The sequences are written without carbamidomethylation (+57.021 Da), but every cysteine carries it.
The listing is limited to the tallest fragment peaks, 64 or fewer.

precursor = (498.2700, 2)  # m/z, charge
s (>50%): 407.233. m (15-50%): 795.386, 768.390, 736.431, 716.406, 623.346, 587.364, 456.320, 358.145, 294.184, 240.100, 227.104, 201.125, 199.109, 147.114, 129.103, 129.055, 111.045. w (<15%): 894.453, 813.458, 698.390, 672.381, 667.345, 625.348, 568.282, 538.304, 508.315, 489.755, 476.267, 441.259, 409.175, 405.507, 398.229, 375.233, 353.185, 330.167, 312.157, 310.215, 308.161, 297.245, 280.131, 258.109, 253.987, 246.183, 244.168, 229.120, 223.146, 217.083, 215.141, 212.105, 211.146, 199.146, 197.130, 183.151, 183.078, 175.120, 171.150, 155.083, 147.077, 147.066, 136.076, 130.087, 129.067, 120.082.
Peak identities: 147.114 y1 +K | 246.183 y2 +V | 456.320 y4 +PL | 587.364 y5 +M | 294.184 y5 2+ | 716.406 y6 +E | 813.458 y7 +P | 407.233 y7 2+ | 183.078 b2 +(pyro)-QA | 280.131 b3 +P | 409.175 b4 +E | 129.103 y1-H2O | 130.087 y1-NH3 | 698.390 y6-H2O | 398.229 y7-H2O 2+ | 155.083 a2 | 489.755 prec-NH3 2+ | 183.151 int(PL-CO) | 199.109 int(PE-CO) | 211.146 int(PL) | 227.104 int(PE) | 310.215 int(PLV) | 358.145 int(PEM) | 441.259 int(MPLV) | 568.282 int(PEMPL)
ID: (pyro)-QAPEMPLVK (0.99)
Modified residues: cyclisation to pyroglutamate on the N-terminus; Formula: C45H74N10O13S; Theoretical neutral mass: 994.5158 Da; Mass error: +9.7 ppm; Bonds covered: 6 of 8; Protein's organism: Homo sapiens; Neutral mass: 994.525 Da; Stretches of unproven order: Q1-A2, P6-L7

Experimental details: This one is from Homo sapiens. The method of fragmentation was HCD.